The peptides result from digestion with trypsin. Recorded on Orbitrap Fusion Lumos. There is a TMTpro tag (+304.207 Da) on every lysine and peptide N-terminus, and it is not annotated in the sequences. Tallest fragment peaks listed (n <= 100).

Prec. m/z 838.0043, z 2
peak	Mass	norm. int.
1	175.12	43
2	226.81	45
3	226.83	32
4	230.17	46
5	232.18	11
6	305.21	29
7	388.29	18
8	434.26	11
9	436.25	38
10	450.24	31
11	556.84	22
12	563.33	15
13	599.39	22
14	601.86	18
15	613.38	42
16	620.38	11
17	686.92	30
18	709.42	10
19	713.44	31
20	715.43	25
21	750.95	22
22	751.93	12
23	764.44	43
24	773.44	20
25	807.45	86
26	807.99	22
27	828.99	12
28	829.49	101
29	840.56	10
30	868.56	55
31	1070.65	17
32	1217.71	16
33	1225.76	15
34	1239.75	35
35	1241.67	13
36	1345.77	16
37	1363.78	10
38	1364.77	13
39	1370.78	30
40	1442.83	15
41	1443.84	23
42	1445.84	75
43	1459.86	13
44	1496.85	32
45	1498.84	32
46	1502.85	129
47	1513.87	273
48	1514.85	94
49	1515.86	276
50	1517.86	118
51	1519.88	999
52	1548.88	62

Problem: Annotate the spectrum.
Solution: 175.12 y1, 450.24 y4, 563.33 y5, 807.45 y7, 1239.75 y8, 620.38 y8^2, 436.25 b1, 868.56 b2, 556.84 b4^2, 1225.76 b5, 613.38 b5^2, 686.92 b6^2, 715.43 b7^2, 750.95 b8^2, 840.56 a2, 828.99 precursor-H2O^2, 829.49 precursor-NH3^2, 305.21 intact tag

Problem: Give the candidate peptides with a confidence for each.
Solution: MKPFIFGAR [0.99]